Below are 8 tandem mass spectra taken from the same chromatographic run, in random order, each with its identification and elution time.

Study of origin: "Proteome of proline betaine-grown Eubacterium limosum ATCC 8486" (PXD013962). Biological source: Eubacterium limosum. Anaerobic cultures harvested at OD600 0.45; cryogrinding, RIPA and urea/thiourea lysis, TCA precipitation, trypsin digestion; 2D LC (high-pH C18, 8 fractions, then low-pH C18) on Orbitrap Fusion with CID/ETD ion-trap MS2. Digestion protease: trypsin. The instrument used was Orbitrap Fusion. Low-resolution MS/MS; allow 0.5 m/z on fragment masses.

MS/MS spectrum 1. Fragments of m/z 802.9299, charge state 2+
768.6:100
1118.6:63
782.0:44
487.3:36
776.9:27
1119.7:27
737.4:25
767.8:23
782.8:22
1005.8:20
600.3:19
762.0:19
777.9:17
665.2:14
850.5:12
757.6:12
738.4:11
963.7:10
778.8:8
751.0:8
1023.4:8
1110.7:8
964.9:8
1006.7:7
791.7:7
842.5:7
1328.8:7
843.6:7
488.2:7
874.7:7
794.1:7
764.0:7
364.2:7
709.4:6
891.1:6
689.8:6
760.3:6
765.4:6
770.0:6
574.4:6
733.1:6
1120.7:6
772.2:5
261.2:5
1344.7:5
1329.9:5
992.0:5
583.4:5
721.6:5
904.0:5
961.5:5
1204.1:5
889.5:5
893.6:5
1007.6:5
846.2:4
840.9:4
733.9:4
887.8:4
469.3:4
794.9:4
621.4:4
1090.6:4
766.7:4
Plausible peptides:
1. LYSMFLLHIPENK - 99%
Peak labels: [(261.2, "y2"), (487.3, "y4"), (600.3, "y5"), (850.5, "y7"), (963.7, "y8"), (1110.7, "y9"), (621.4, "y10²⁺"), (1328.8, "y11"), (665.2, "y11²⁺"), (364.2, "b3"), (1118.6, "b9"), (1344.7, "b11"), (469.3, "y4-H2O"), (583.4, "y5-NH3"), (1090.6, "a9"), (737.4, "y6 or b6-H2O"), (794.1, "p-H2O²⁺"), (488.2, "y4+i"), (1119.7, "b9+i"), (1329.9, "y11+i")]
Retention time: 32.9 min

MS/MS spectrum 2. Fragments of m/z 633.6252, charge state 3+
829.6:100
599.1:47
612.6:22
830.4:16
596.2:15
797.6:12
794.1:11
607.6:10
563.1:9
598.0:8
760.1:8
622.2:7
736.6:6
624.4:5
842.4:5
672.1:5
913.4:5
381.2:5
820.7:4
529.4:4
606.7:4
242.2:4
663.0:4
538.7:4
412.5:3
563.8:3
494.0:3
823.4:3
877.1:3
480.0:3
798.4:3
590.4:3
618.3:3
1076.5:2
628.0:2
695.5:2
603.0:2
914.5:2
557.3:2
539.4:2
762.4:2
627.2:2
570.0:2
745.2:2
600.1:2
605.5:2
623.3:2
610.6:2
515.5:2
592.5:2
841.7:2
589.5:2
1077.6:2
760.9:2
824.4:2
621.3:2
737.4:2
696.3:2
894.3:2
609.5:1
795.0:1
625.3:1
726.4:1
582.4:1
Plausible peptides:
1. LKADEEHYAM(ox)AQDYAK - 99%
Peak labels: [(381.2, "y3"), (624.4, "y5"), (695.5, "y6"), (842.4, "y7"), (913.4, "y8"), (1076.5, "y9"), (538.7, "y9²⁺"), (607.6, "y10²⁺"), (672.1, "y11²⁺"), (794.1, "y13²⁺"), (829.6, "y14²⁺"), (596.2, "y15³⁺"), (242.2, "b2"), (557.3, "b5"), (823.4, "b7"), (494.0, "b8²⁺"), (603.0, "b10²⁺"), (760.1, "b13²⁺"), (877.1, "b15²⁺"), (625.3, "y5+i"), (824.4, "b7+i"), (914.5, "y8+i"), (1077.6, "y9+i")]
Retention time: 20.0 min

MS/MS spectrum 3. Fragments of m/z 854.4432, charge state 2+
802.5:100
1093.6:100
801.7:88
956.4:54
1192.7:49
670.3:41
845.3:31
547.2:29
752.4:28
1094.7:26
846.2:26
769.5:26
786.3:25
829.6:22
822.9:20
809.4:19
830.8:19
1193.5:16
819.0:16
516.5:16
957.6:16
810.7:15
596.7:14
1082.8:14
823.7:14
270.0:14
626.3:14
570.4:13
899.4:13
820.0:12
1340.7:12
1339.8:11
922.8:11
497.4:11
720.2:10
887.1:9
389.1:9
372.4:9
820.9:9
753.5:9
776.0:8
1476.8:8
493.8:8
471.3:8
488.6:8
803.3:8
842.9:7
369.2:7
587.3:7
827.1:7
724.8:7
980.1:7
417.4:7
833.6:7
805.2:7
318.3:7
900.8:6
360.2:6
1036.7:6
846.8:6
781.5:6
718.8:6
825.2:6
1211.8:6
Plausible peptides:
1. AVVVFVHGLC(cam)EHQGR - 99%
Peak labels: [(360.2, "y3"), (497.4, "y4"), (626.3, "y5"), (786.3, "y6"), (899.4, "y7"), (956.4, "y8"), (1093.6, "y9"), (1192.7, "y10"), (1339.8, "y11"), (670.3, "y11²⁺"), (720.2, "y12²⁺"), (819.0, "y14²⁺"), (270.0, "b3"), (369.2, "b4"), (516.5, "b5"), (752.4, "b7"), (809.4, "b8"), (922.8, "b9"), (1082.8, "b10"), (1211.8, "b11"), (1476.8, "b13"), (587.3, "a6"), (781.5, "a8"), (845.3, "p-H2O²⁺"), (753.5, "b7+i"), (957.6, "y8+i"), (1094.7, "y9+i"), (1193.5, "y10+i"), (1340.7, "y11+i")]
Retention time: 23.7 min

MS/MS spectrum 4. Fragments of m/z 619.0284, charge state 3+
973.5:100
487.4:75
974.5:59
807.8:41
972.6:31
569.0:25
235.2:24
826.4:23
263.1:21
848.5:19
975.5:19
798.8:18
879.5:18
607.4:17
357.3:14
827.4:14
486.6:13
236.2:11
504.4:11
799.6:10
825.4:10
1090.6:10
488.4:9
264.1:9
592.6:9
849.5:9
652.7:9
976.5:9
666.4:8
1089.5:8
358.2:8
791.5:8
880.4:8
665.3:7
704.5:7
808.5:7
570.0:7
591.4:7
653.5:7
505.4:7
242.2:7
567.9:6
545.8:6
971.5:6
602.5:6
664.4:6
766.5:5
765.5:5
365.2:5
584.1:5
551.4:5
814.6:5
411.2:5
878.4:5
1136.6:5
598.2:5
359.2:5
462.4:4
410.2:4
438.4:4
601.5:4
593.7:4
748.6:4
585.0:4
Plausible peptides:
1. IKPIVTLNQGSLEMLAK - 99%
Peak labels: [(462.4, "y4"), (591.4, "y5"), (704.5, "y6"), (791.5, "y7"), (848.5, "y8"), (1090.6, "y10"), (545.8, "y10²⁺"), (602.5, "y11²⁺"), (807.8, "y15²⁺"), (242.2, "b2"), (551.4, "b5"), (765.5, "b7"), (879.5, "b8"), (504.4, "b9²⁺"), (748.6, "b7-NH3"), (652.7, "y12²⁺ or b6"), (849.5, "y8+i"), (880.4, "b8+i")]
Retention time: 31.1 min

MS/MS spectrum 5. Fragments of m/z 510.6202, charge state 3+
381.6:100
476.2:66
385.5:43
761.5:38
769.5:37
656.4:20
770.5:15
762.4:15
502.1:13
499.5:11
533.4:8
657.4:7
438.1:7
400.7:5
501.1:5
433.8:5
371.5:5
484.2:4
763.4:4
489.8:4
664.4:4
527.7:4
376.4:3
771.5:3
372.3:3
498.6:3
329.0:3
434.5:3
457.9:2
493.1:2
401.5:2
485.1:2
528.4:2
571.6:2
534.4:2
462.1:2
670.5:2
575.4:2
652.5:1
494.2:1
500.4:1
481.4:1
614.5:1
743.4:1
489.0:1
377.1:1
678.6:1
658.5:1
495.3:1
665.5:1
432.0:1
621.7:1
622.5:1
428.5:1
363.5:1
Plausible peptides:
1. RTGLVEIPMGSTLR - 99%
Peak labels: [(476.2, "y4"), (533.4, "y5"), (664.4, "y6"), (761.5, "y7"), (381.6, "y7²⁺"), (502.1, "y9²⁺"), (656.4, "b6"), (769.5, "b7"), (385.5, "b7²⁺"), (433.8, "b8²⁺"), (499.5, "b9²⁺"), (534.4, "y5+i"), (657.4, "b6+i"), (665.5, "y6+i"), (762.4, "y7+i"), (770.5, "b7+i")]
Retention time: 27.2 min

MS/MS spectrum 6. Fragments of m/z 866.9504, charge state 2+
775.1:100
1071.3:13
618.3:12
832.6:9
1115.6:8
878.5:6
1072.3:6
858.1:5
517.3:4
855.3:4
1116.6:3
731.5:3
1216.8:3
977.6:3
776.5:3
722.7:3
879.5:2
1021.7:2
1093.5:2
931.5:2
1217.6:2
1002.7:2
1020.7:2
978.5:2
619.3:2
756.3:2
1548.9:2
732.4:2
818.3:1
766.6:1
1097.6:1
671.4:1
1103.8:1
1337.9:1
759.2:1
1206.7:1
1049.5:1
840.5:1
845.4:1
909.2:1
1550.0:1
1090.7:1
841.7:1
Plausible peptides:
1. AIPNC(cam)SIVFITPSDAK - 99%
Peak labels: [(517.3, "y5"), (618.3, "y6"), (731.5, "y7"), (878.5, "y8"), (977.6, "y9"), (775.1, "y14²⁺"), (1115.6, "b10"), (1216.8, "b11"), (858.1, "p-H2O²⁺"), (619.3, "y6+i"), (732.4, "y7+i"), (879.5, "y8+i"), (978.5, "y9+i"), (1116.6, "b10+i"), (1217.6, "b11+i")]
Retention time: 30.8 min

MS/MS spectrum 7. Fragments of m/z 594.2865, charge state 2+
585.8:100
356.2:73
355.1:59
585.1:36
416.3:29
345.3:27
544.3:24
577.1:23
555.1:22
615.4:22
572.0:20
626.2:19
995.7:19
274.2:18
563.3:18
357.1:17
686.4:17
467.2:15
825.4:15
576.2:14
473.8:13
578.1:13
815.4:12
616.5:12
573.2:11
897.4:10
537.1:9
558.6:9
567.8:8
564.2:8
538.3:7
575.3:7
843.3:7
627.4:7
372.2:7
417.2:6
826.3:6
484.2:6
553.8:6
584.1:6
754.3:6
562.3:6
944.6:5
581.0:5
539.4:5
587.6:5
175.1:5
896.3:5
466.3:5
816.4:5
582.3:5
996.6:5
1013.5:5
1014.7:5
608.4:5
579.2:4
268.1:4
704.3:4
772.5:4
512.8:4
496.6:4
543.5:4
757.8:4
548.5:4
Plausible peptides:
1. ENEEAAQAAVR - 99%
Peak labels: [(175.1, "y1"), (274.2, "y2"), (345.3, "y3"), (416.3, "y4"), (544.3, "y5"), (615.4, "y6"), (686.4, "y7"), (815.4, "y8"), (944.6, "y9"), (843.3, "b8"), (1013.5, "b10"), (355.1, "b3-H2O"), (356.2, "b3-NH3"), (484.2, "b4-H2O"), (626.2, "b6-H2O"), (754.3, "b7-H2O"), (825.4, "b8-H2O"), (896.3, "b9-H2O"), (897.4, "b9-NH3"), (585.1, "p-H2O²⁺"), (357.1, "b3-NH3+i"), (417.2, "y4+i"), (816.4, "y8+i")]
Retention time: 17.8 min

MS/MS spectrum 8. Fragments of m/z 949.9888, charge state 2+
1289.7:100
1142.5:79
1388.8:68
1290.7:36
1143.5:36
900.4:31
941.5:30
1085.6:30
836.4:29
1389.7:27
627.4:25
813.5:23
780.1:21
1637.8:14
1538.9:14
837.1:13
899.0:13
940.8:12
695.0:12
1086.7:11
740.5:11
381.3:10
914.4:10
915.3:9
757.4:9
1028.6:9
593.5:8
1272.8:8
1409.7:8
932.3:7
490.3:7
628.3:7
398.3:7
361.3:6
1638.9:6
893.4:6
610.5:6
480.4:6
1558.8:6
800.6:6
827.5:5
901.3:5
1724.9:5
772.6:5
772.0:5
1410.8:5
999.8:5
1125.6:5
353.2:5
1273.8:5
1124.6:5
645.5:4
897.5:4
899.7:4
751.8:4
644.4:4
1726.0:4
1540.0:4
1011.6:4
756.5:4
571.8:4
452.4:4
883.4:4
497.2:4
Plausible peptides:
1. INLGIVFGGQSGEHEVSR - 99%
Peak labels: [(361.3, "y3"), (490.3, "y4"), (627.4, "y5"), (756.5, "y6"), (813.5, "y7"), (900.4, "y8"), (1028.6, "y9"), (1085.6, "y10"), (1142.5, "y11"), (571.8, "y11²⁺"), (1289.7, "y12"), (645.5, "y12²⁺"), (1388.8, "y13"), (695.0, "y13²⁺"), (1558.8, "y15"), (780.1, "y15²⁺"), (836.4, "y16²⁺"), (398.3, "b4"), (610.5, "b6"), (757.4, "b7"), (999.8, "b10"), (1086.7, "b11"), (1272.8, "b13"), (1409.7, "b14"), (1538.9, "b15"), (1637.8, "b16"), (1724.9, "b17"), (883.4, "y8-NH3"), (1011.6, "y9-NH3"), (1124.6, "y11-H2O"), (1125.6, "y11-NH3"), (827.5, "y16-H2O²⁺"), (381.3, "b4-NH3"), (593.5, "b6-NH3"), (740.5, "b7-NH3"), (940.8, "p-H2O²⁺"), (628.3, "y5+i"), (901.3, "y8+i"), (1143.5, "y11+i"), (1273.8, "b13+i"), (1290.7, "y12+i"), (1389.7, "y13+i"), (1410.8, "b14+i"), (1540.0, "b15+i"), (1638.9, "b16+i"), (1726.0, "b17+i")]
Retention time: 29.1 min